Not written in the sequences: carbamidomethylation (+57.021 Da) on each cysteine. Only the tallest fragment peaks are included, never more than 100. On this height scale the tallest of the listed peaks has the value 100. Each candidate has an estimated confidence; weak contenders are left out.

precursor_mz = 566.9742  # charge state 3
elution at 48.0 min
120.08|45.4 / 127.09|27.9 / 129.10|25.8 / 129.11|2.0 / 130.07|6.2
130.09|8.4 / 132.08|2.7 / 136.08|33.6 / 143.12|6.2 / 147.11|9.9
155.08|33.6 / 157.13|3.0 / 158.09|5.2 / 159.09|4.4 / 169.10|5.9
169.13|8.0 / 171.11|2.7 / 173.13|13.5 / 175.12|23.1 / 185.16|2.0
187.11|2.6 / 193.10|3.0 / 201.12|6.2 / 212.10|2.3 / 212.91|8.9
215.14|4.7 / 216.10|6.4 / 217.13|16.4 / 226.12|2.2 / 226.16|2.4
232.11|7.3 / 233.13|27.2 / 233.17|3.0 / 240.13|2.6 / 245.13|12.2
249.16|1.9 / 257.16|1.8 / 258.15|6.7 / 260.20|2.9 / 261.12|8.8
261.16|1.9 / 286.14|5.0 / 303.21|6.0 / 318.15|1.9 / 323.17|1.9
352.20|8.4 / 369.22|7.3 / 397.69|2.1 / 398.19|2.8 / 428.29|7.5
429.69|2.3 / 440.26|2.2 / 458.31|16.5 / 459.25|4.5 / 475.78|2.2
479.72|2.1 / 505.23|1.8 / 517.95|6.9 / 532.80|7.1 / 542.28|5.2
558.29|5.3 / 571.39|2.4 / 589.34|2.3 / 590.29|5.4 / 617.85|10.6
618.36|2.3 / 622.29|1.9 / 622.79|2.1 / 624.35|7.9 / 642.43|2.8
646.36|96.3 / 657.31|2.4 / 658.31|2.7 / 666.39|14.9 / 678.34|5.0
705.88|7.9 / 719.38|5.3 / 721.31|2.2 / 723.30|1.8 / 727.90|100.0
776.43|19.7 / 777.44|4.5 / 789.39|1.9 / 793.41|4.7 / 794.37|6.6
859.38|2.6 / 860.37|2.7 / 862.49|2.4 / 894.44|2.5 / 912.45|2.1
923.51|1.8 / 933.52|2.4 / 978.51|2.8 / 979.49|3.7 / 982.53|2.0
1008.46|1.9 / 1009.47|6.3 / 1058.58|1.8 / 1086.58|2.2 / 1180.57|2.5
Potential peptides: {"FPYGGLNAGRPVTPPR": "99%"}
Modified residues: none | Chemical formula: C78H119N23O20 | Share of listed intensity explained: 57% | Bond coverage: 11 of 15 | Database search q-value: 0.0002 | Source protein: Serine/threonine-protein phosphatase (DPMN_009335, A0A9D4N0A9) | Position in protein: 304-319 | Organism: Dreissena polymorpha | Neutral mass: 1697.901 Da
Explained peaks: 727.90 [y14²⁺], 646.36 [y13²⁺], 120.08 [imm(F)], 136.08 [imm(Y)], 233.13 [int PY-CO], 175.12 [y1], 776.43 [y15²⁺], 217.13 [a2], 666.39 [y6], 173.13 [int VT-CO], 245.13 [b2], 617.85 [y12²⁺], 261.12 [int PY], 352.20 [y3-NH3], 369.22 [y3], 532.80 [y10²⁺], 517.95 [y15³⁺], 201.12 [int VT], 143.12 [int GL-CO], 719.38 [y14-NH3²⁺], 158.09 [y1-NH3], 171.11 [int GL], 862.49 [y8-NH3], 933.52 [y9-NH3], 589.34 [y11²⁺], 440.26 [y8²⁺], 475.78 [y9²⁺], 318.15 [int PYG]

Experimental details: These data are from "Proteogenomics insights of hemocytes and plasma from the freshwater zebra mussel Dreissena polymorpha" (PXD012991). Source species: Dreissena polymorpha. Protease: trypsin. The instrument used was Q Exactive.